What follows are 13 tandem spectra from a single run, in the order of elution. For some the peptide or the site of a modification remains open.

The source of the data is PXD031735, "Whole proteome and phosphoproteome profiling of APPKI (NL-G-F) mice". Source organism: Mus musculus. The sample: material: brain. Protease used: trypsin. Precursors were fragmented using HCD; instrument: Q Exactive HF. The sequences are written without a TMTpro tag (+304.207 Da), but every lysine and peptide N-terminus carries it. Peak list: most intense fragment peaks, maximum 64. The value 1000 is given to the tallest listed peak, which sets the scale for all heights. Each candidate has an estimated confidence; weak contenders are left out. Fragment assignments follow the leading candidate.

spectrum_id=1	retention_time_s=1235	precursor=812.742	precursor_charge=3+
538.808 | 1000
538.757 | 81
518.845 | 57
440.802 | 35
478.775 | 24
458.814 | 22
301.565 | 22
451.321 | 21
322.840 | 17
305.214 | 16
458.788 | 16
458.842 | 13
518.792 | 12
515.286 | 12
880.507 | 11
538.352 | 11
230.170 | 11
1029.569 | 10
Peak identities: 305.21 (cleaved tag) | 451.32 (y1) | 515.29 (b6^2) | 538.35 (y2) | 880.51 (y6) | 1029.57 (b6)
Best hit: VQRPEDASGGSS(ph)PSGTSK picked at isotope +1
How sure: tentative, 60%
Runners-up: VQRPEDASGGS(ph)SPSGTSK picked at isotope +1, speculative, 15%; VQRPEDAS(ph)GGSSPSGTSK picked at isotope +1, speculative, 10%
The site of the modification is ambiguous.
Protein: Ena/VASP-like protein (Evl, P70429)

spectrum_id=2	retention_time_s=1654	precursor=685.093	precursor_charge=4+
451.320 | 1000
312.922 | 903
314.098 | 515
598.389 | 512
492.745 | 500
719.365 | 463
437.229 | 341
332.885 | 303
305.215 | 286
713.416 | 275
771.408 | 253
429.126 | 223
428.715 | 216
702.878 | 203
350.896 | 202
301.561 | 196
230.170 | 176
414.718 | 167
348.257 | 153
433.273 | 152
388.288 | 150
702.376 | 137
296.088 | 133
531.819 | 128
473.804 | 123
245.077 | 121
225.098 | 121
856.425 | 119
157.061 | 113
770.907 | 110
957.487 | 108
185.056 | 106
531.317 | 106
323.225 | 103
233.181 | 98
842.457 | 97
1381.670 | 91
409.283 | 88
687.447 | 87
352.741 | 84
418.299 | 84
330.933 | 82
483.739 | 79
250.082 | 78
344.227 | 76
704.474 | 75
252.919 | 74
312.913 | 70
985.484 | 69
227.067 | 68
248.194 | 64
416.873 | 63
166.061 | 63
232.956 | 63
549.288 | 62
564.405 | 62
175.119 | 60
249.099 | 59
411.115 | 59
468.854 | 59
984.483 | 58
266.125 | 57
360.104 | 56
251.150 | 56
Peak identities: 305.22 (cleaved tag) | 344.23 (y3-NH3^2) | 352.74 (y3^2) | 360.10 (internal-DDE) | 409.28 (y4^2) | 428.72 (b6^2) | 433.27 (b1) | 451.32 (y1) | 473.80 (y5^2) | 483.74 (b7-H2O^2) | 492.75 (b7^2) | 531.32 (y6^2) | 531.82 (y6^2 isotope) | 549.29 (b8^2) | 687.45 (y3-NH3) | 702.38 (y10-H3PO4^2) | 702.88 (y10-H3PO4^2 isotope) | 704.47 (y3) | 719.37 (b5) | 770.91 (y11-H3PO4^2) | 771.41 (y11-H3PO4^2 isotope) | 856.43 (b6) | 984.48 (b7) | 985.48 (b7 isotope)
Best hit: QGGGDHQIHSAS(ph)DDEIPRK picked at isotope +2
How sure: tentative, 50%
Runners-up: QGGGDHQIHS(ph)ASDDEIPRK picked at isotope +2, tentative, 45%
The site of the modification is ambiguous.

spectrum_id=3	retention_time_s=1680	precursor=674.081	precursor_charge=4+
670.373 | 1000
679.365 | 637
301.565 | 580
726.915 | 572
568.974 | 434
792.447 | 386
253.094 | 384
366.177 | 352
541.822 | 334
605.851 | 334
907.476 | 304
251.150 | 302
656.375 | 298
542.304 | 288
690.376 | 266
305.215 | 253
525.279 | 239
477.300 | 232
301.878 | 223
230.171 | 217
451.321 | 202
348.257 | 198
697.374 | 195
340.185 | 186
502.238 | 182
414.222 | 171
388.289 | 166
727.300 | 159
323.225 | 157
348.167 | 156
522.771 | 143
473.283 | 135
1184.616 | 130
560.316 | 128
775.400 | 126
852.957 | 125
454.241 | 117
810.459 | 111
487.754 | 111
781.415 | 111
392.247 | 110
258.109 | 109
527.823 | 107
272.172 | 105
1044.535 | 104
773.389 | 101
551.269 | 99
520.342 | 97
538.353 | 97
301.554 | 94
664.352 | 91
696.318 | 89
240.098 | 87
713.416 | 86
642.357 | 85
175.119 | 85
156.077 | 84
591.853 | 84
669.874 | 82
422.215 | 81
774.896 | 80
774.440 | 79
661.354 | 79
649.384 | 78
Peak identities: no assignments
Best hit: no reliable match

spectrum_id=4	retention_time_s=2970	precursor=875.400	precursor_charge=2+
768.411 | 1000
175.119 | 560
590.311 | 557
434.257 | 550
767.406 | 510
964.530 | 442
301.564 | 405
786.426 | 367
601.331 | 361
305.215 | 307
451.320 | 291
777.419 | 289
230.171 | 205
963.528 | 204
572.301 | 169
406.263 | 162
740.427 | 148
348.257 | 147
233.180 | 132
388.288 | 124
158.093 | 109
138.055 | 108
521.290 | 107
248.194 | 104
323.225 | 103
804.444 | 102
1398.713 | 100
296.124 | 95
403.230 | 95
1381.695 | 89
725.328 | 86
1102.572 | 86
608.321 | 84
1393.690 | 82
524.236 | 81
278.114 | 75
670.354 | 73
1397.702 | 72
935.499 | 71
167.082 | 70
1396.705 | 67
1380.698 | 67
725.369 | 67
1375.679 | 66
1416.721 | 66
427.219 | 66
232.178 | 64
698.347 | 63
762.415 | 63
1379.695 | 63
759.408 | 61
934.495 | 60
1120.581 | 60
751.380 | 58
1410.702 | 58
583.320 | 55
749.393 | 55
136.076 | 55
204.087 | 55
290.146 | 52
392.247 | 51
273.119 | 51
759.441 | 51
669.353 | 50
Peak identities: 158.09 (y1-NH3) | 175.12 (y1) | 273.12 (y2-NH3) | 290.15 (y2) | 305.22 (cleaved tag) | 403.23 (y3) | 406.26 (a1) | 427.22 (internal-PTLD) | 434.26 (b1) | 521.29 (b2) | 583.32 (y5-H2O) | 590.31 (b3-H3PO4) | 601.33 (y5) | 670.35 (y6-H3PO4) | 767.41 (y7-H3PO4) | 768.41 (y7-H3PO4 isotope) | 786.43 (b5-H3PO4) | 963.53 (y9-H3PO4) | 964.53 (y9-H3PO4 isotope)
Best hit: ESS(ph)PVPS(ph)PTLDR picked at isotope +1
How sure: good, 90%
Runners-up: none found
Protein: Spectrin beta chain, non-erythrocytic 1 (Sptbn1, Q62261)
Order taken from the database: S3-S7, P8-T9

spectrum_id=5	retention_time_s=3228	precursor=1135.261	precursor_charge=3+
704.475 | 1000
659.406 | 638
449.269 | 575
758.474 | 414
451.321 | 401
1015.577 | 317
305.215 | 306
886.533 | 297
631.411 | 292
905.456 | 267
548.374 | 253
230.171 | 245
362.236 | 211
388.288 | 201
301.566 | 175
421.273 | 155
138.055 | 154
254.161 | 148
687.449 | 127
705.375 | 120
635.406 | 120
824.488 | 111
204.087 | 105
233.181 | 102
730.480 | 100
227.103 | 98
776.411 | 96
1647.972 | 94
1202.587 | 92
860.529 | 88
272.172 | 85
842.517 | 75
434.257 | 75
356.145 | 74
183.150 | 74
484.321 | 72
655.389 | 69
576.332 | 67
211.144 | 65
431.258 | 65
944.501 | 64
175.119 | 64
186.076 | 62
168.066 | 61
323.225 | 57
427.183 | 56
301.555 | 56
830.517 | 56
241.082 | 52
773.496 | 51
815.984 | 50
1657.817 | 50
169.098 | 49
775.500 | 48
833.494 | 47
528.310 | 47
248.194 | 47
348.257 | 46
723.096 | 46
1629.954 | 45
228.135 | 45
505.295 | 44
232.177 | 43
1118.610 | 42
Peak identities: 183.15 (internal-PI-CO) | 211.14 (internal-PI) | 227.10 (internal-EP) | 228.14 (internal-VQ) | 254.16 (internal-PR) | 305.22 (cleaved tag) | 356.15 (internal-EPE) | 362.24 (b1) | 421.27 (a2) | 427.18 (internal-PEEA) | 431.26 (b2-H2O) | 449.27 (b2) | 451.32 (y1) | 528.31 (b3-H2O) | 631.41 (a4) | 659.41 (b4) | 687.45 (y3-NH3) | 704.48 (y3) | 730.48 (a5) | 758.47 (b5) | 773.50 (y4-H3PO4) | 824.49 (y9-H3PO4^2) | 860.53 (y5-H3PO4) | 886.53 (b6) | 1015.58 (b7) | 1118.61 (y7-H3PO4) | 1647.97 (y9-H3PO4) | 1657.82 (b13)
Best hit: GSPIVQEPEEASEPKEESS(ph)PRK picked at isotope +1
How sure: firm, 98%
Runners-up: none found
Protein: Ankyrin-2 (Ank2, Q8C8R3)
Order taken from the database: P3-I4, P8-E13, P14-S19, P20-R21

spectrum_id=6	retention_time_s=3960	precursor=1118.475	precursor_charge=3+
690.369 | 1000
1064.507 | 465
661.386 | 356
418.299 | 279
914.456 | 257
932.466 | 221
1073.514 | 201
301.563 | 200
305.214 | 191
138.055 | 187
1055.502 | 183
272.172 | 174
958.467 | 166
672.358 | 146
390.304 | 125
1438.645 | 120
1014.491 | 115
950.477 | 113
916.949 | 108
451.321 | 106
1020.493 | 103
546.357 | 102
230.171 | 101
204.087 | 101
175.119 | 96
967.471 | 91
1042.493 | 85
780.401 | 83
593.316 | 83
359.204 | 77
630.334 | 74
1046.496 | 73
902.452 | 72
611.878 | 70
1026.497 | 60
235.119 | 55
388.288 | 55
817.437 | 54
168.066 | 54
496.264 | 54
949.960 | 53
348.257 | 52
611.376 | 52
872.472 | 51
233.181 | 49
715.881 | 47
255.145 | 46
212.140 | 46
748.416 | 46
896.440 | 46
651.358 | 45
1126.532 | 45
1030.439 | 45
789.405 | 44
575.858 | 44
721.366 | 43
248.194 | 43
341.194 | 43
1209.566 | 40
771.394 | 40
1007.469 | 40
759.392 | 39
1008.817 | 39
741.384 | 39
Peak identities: 175.12 (y1) | 235.12 (internal-PH) | 255.15 (y2-NH3) | 272.17 (y2) | 305.21 (cleaved tag) | 341.19 (y3-H2O) | 359.20 (y3) | 390.30 (a1) | 418.30 (b1) | 496.26 (y4) | 546.36 (b2) | 593.32 (y5) | 651.36 (y12-H3PO4^2) | 661.39 (b3) | 672.36 (y6-H2O) | 690.37 (y6) | 715.88 (y13-H3PO4^2) | 748.42 (b4) | 759.39 (y7-H3PO4) | 780.40 (y14-H3PO4^2) | 817.44 (b5-H3PO4) | 872.47 (y8-H3PO4) | 916.95 (y17-H3PO4^2) | 932.47 (b6-H3PO4) | 1030.44 (b6)
Best hit: LQDSS(ph)DPDT(ph)GSEEEVSSRLS(ph)PPHSPR
How sure: good, 85%
Runners-up: LQDSS(ph)DPDTGS(ph)EEEVSSRLS(ph)PPHSPR, speculative, 10%
The site of the modification is ambiguous.
Protein: Rho guanine nucleotide exchange factor 2 (Arhgef2, Q60875)
Order taken from the database: S5-D6, P7-S20

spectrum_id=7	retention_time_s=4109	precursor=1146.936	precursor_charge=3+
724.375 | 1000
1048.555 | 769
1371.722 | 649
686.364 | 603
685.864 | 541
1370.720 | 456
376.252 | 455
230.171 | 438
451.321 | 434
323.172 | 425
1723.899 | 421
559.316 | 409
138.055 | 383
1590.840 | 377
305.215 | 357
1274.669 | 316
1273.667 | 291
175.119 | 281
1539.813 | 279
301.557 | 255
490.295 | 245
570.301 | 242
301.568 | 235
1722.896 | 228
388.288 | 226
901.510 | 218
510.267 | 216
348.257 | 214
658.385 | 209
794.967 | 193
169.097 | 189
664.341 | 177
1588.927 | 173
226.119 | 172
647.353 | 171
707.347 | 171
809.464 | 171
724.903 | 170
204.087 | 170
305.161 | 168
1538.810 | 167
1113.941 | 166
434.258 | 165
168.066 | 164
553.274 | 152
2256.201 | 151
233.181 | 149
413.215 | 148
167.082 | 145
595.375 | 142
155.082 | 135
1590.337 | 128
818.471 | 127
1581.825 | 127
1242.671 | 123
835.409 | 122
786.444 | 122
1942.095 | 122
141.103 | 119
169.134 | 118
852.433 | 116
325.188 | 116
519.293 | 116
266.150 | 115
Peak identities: 175.12 (y1) | 266.15 (internal-PAP) | 305.16 (y7-H2O^2) | 305.22 (cleaved tag) | 323.17 (internal-PPQ) | 325.19 (internal-QPV) | 348.26 (a1) | 376.25 (b1) | 490.30 (b2) | 519.29 (internal-PPQPV) | 553.27 (y6-NH3) | 559.32 (b3-H3PO4) | 570.30 (y6) | 647.35 (internal-PPQPVQ) | 658.39 (b4-H3PO4) | 685.86 (y14^2) | 686.36 (y14^2 isotope) | 707.35 (y8-NH3) | 724.38 (y8) | 786.44 (b5-H3PO4) | 835.41 (y9-NH3) | 852.43 (y9) | 1048.56 (y11) | 1273.67 (y13) | 1274.67 (y13 isotope) | 1370.72 (y14) | 1371.72 (y14 isotope) | 1538.81 (y16) | 1539.81 (y16 isotope) | 1722.90 (y18) | 1723.90 (y18 isotope)
Best hit: ANS(ph)VQAARPAPAPVPSPAPPQPVQPGPPGGSR picked at isotope +2
How sure: good, 90%
Runners-up: none found
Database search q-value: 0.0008
Protein: Rabphilin-3A (Rph3a, P47708)
Order taken from the database: S3-V14, P15-S16, P17-A18, P20-Q21, P22-V23, P25-G26, P27-S31

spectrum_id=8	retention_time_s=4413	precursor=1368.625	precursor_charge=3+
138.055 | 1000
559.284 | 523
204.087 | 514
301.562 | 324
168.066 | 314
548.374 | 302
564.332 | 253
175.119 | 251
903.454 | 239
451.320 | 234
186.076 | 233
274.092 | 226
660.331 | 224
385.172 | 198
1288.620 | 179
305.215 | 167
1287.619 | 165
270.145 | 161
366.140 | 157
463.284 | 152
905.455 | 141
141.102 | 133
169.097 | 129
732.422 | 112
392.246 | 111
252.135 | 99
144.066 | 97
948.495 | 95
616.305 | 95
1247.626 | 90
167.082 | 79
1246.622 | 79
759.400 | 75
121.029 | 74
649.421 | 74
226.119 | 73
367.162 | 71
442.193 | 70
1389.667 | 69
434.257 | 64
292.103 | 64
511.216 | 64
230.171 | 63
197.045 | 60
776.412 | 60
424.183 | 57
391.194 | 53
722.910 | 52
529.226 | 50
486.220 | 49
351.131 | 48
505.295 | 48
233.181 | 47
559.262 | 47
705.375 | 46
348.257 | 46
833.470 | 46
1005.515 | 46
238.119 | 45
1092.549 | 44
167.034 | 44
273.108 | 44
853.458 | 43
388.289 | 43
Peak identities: 175.12 (y1) | 252.14 (internal-ATP-H2O) | 270.15 (internal-ATP) | 305.22 (cleaved tag) | 385.17 (internal-PATD) | 391.19 (y3) | 392.25 (b1) | 442.19 (internal-PATDG) | 463.28 (b2) | 529.23 (internal-PATDGS) | 559.28 (y5) | 564.33 (b3) | 660.33 (y6) | 732.42 (b5) | 759.40 (y7) | 833.47 (b6) | 903.45 (y9) | 948.50 (b7) | 1005.52 (b8) | 1092.55 (b9) | 1246.62 (b11-H3PO4) | 1247.63 (b11-H3PO4 isotope) | 1287.62 (y13) | 1288.62 (y13 isotope)
Best hit: SATPATDGSAT(ph)PATDGSVTPATDGSITPATDGSVTPATDR picked at isotope +2
How sure: tentative, 40%
Runners-up: SATPATDGSATPATDGSVTPATDGSIT(ph)PATDGSVTPATDR picked at isotope +2, speculative, 20%; SATPATDGSATPATDGSVT(ph)PATDGSITPATDGSVTPATDR picked at isotope +2, speculative, 10%; SATPATDGSATPATDGSVTPATDGS(ph)ITPATDGSVTPATDR picked at isotope +2, speculative, 5%; other, speculative, 25%
The site of the modification is ambiguous.

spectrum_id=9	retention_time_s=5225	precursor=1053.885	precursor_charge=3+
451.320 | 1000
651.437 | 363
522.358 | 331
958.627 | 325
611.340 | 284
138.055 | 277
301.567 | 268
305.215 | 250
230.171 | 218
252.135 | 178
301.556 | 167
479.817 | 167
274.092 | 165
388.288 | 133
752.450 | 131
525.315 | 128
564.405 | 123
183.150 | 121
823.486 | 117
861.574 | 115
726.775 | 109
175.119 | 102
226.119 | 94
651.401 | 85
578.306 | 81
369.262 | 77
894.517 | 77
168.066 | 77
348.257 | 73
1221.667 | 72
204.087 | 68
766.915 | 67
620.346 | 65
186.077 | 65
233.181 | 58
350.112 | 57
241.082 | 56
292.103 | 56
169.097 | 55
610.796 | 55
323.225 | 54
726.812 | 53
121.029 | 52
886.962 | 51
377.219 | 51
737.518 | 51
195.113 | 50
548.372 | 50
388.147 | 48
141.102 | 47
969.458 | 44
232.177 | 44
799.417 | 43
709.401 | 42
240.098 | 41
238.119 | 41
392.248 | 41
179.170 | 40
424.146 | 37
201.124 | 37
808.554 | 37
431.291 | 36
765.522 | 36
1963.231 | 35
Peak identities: 305.22 (cleaved tag) | 369.26 (b1^2) | 431.29 (y5^2) | 451.32 (y1) | 479.82 (y6^2) | 525.32 (b5-H3PO4^2) | 564.41 (y2) | 611.34 (b7-H3PO4^2) | 651.44 (y3) | 737.52 (b1) | 808.55 (b2) | 861.57 (y5) | 958.63 (y6) | 1221.67 (b7-H3PO4)
Best hit: KAGS(ph)DGDIM(ox)DSSTETPPISIK picked at isotope +2
How sure: fair, 75%
Runners-up: KAGSDGDIM(ox)DSSTET(ph)PPISIK picked at isotope +2, speculative, 5%; other, speculative, 20%
The site of the modification is ambiguous.

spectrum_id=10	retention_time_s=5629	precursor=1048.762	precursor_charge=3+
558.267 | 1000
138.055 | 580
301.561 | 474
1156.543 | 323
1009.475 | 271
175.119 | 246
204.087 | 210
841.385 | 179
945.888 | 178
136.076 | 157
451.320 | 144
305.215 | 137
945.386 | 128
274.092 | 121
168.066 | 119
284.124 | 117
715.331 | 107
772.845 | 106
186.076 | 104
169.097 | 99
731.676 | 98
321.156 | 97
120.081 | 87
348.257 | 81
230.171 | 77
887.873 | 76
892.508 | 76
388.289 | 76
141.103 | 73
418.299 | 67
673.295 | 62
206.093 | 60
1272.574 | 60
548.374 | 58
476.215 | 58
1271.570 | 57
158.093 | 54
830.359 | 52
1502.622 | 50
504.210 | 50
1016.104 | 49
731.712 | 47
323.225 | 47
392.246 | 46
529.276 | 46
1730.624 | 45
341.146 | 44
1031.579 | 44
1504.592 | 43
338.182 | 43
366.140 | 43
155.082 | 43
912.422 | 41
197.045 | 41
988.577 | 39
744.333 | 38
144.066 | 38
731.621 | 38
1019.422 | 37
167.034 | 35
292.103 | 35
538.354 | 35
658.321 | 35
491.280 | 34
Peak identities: 120.08 (F immonium) | 136.08 (Y immonium) | 141.10 (internal-PA-CO) | 158.09 (y1-NH3) | 169.10 (internal-PA) | 175.12 (y1) | 284.12 (internal-PAD) | 305.22 (cleaved tag) | 321.16 (y2-NH3) | 338.18 (y2) | 341.15 (internal-PADG) | 392.25 (b1) | 504.21 (internal-PADGY) | 558.27 (y4) | 673.30 (y5) | 715.33 (b9-H3PO4^2) | 744.33 (y6) | 772.85 (b10-H3PO4^2) | 830.36 (b11-H3PO4^2) | 841.39 (y7) | 887.87 (b12-H3PO4^2) | 912.42 (y8) | 945.39 (b13-H3PO4^2) | 945.89 (b13-H3PO4^2 isotope) | 1009.48 (y9) | 1156.54 (y10) | 1271.57 (y11) | 1272.57 (y11 isotope)
Best hit: SYS(ph)RFEEEDDDDDFPAPADGYYR picked at isotope +1
How sure: good, 90%
Runners-up: S(ph)YSRFEEEDDDDDFPAPADGYYR picked at isotope +1, speculative, 5%
The site of the modification is ambiguous.
Protein: Synaptic vesicle glycoprotein 2A (Sv2a, Q9JIS5)
Order taken from the database: Y2-D12, G20-Y21

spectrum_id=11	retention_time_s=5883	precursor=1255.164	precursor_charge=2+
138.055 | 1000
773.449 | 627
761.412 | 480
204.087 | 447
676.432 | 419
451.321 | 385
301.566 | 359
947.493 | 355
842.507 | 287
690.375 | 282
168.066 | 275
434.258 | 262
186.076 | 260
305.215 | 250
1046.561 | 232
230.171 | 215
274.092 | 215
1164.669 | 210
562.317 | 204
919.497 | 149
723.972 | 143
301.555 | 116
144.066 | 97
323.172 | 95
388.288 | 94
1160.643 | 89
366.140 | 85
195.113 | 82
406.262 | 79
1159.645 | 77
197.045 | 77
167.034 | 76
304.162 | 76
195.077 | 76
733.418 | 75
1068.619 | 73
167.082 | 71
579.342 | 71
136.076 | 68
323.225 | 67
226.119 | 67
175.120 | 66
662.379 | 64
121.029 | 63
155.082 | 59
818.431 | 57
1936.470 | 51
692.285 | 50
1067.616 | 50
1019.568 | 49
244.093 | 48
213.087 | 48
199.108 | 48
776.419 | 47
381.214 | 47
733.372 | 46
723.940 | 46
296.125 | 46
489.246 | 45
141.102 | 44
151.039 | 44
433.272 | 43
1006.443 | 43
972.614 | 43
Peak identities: 305.22 (cleaved tag) | 323.17 (internal-PPQ) | 406.26 (a1) | 434.26 (b1) | 451.32 (y1) | 562.32 (b2) | 662.38 (a3) | 676.43 (y3) | 690.38 (b3) | 733.42 (a4) | 761.41 (b4) | 842.51 (y5-H3PO4) | 919.50 (a5) | 947.49 (b5) | 1046.56 (b6) | 1067.62 (y7-H3PO4) | 1068.62 (y7-H3PO4 isotope) | 1159.65 (b7) | 1160.64 (b7 isotope) | 1164.67 (y8-H3PO4)
Best hit: EQQAWVISPPQPS(ph)PQK picked at isotope +1
How sure: good, 95%
Runners-up: none found
Protein: Calmodulin-regulated spectrin-associated protein 2 (Camsap2, Q8C1B1)
Order taken from the database: S8-S13, P14-Q15

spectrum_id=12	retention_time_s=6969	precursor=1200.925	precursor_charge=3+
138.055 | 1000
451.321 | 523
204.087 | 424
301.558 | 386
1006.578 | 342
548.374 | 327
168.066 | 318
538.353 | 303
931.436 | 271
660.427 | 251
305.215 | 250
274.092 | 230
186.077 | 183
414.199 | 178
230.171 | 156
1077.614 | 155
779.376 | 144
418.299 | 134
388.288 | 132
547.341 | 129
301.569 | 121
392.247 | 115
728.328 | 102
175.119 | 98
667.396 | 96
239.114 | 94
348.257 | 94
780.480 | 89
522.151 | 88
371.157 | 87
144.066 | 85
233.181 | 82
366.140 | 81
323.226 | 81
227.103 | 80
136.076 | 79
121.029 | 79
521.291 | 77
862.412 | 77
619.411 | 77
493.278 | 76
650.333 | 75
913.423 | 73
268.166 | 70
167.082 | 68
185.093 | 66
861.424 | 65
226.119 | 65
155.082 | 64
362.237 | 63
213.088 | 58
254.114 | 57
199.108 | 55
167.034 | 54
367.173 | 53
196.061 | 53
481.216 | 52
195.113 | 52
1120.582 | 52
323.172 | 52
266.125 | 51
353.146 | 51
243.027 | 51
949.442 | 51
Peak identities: 226.12 (internal-PAG) | 268.17 (internal-PVA) | 305.22 (cleaved tag) | 323.17 (internal-PAGP) | 392.25 (b1) | 451.32 (y1) | 493.28 (internal-PAGPVA) | 521.29 (b2) | 538.35 (y2) | 650.33 (b3) | 667.40 (y3) | 779.38 (b4) | 780.48 (y4) | 862.41 (b5-H2O) | 949.44 (b6-H3PO4) | 1006.58 (y6) | 1077.61 (y7)
Best hit: SEEETS(ph)PLVT(ph)HQNPAGPVAIAPELESK picked at isotope +2
How sure: tentative, 50%
Runners-up: SEEET(ph)SPLVT(ph)HQNPAGPVAIAPELESK picked at isotope +2, speculative, 20%; SEEET(ph)S(ph)PLVTHQNPAGPVAIAPELESK picked at isotope +2, speculative, 10%; other, speculative, 20%
The site of the modification is ambiguous.
Protein: Neutral amino acid transporter A (Slc1a4, O35874)

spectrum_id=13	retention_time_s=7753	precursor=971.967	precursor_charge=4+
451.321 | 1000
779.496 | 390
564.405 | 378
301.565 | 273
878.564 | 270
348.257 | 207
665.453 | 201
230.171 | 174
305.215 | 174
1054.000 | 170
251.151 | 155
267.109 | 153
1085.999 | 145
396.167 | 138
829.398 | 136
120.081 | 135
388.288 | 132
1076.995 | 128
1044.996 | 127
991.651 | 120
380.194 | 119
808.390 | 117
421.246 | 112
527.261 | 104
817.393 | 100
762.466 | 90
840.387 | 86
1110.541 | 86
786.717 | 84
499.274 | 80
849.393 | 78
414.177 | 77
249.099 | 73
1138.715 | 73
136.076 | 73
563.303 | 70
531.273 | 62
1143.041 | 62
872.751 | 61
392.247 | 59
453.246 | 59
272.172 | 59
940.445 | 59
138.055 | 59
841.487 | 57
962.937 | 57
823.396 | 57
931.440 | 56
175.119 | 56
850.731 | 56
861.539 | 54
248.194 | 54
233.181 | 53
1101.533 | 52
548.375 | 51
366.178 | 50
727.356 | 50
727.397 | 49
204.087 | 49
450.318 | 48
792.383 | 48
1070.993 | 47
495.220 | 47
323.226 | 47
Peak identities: 120.08 (F immonium) | 136.08 (Y immonium) | 305.22 (cleaved tag) | 366.18 (internal-DLH) | 380.19 (internal-LHE) | 396.17 (internal-HEF-H2O) | 414.18 (internal-HEF) | 451.32 (y1) | 453.25 (b5-H3PO4^2) | 495.22 (internal-DLHE) | 527.26 (internal-LHEF) | 564.41 (y2) | 665.45 (y3) | 762.47 (y4-NH3) | 779.50 (y4) | 861.54 (y5-NH3) | 878.56 (y5) | 991.65 (y6) | 1138.72 (y7)
Best hit: M(ox)LS(ph)RDSS(ph)QEYTDSTGIDLHEFLVNTLK picked at isotope +1
How sure: speculative, 15%
Runners-up: M(ox)LS(ph)RDSSQEYTDS(ph)TGIDLHEFLVNTLK picked at isotope +1, speculative, 10%; M(ox)LS(ph)RDS(ph)SQEYTDSTGIDLHEFLVNTLK picked at isotope +1, speculative, 10%; M(ox)LS(ph)RDSSQEYT(ph)DSTGIDLHEFLVNTLK picked at isotope +1, speculative, 10%; other, tentative, 55%
The site of the modification is ambiguous.